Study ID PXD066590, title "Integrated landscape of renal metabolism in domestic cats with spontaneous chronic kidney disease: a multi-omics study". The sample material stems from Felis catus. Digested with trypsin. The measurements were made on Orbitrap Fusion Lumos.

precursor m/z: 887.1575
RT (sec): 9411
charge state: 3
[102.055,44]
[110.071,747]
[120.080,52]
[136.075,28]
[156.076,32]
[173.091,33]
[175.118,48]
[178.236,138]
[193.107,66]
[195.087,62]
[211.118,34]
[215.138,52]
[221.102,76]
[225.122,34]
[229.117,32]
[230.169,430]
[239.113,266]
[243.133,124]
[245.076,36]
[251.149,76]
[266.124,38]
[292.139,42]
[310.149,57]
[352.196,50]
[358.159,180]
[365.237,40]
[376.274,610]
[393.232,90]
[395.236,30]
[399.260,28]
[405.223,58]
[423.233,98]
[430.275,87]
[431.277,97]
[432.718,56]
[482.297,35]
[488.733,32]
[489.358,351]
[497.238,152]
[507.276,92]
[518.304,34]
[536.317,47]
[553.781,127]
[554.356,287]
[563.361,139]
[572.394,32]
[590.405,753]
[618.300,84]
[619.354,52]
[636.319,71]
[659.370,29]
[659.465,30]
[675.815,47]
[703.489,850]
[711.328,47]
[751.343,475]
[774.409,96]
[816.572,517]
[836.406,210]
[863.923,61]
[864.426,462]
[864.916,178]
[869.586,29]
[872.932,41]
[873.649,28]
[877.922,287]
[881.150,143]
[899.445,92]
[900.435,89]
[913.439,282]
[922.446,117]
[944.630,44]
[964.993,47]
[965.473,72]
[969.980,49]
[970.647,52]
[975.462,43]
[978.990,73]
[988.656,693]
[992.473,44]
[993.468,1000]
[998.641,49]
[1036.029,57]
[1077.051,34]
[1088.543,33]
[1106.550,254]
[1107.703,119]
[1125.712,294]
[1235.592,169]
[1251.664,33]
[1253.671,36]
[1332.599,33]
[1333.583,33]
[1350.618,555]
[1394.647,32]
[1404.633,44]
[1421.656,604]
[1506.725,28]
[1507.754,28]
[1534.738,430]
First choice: (tmt)-YNEDLELEDAIHTAILTLK(tmt) [99%]
Theoretical neutral mass: 2658.4522 Da
Precursor mass error: -0.6 ppm
Bond coverage: 17 of 18
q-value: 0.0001
Source protein: Proteasome subunit alpha type (PSMA2, A0ABI7XCI5)
Protein positions: 178-196
Species: Felis catus
Neutral mass: 2658.451 Da
Peak identities:
- immonium E, 102.055
- immonium H, 110.071
- immonium Y, 136.075
- internal-TA, 173.091
- internal-HT-CO, 211.118
- internal-LT, 215.138
- internal-HT-H2O, 221.102
- internal-LE-H2O, 225.122
- internal-DL, 229.117
- intact tag, 230.169
- internal-HT, 239.113
- internal-LE, 243.133
- internal-ED, 245.076
- internal-IH, 251.149
- internal-HTA-H2O, 292.139
- internal-HTA, 310.149
- internal-IHT, 352.196
- internal-EDL, 358.159
- a1, 365.237
- y1, 376.274
- b1, 393.232
- internal-TAIL, 399.260
- internal-AIHT, 423.233
- y2, 489.358
- b2, 507.276
- y8-H2O++, 554.356
- y8++, 563.361
- y3-H2O, 572.394
- y3, 590.405
- b3-H2O, 618.300
- b3, 636.319
- y4, 703.489
- b4, 751.343
- y5, 816.572
- b12++, 836.406
- b5, 864.426
- b13-H2O++, 877.922
- precursor-H2O+++, 881.150
- b14-H2O++, 913.439
- b14++, 922.446
- a6, 965.473
- b15-H2O++, 969.980
- y7-H2O, 970.647
- b6-H2O, 975.462
- b15++, 978.990
- y7, 988.656
- b6, 993.468
- b17-H2O++, 1077.051
- b7-H2O, 1088.543
- b7, 1106.550
- y8-H2O, 1107.703
- y8, 1125.712
- b8, 1235.592
- b9-H2O, 1332.599
- b9-NH3, 1333.583
- b9, 1350.618
- b10-NH3, 1404.633
- b10, 1421.656
- b11, 1534.738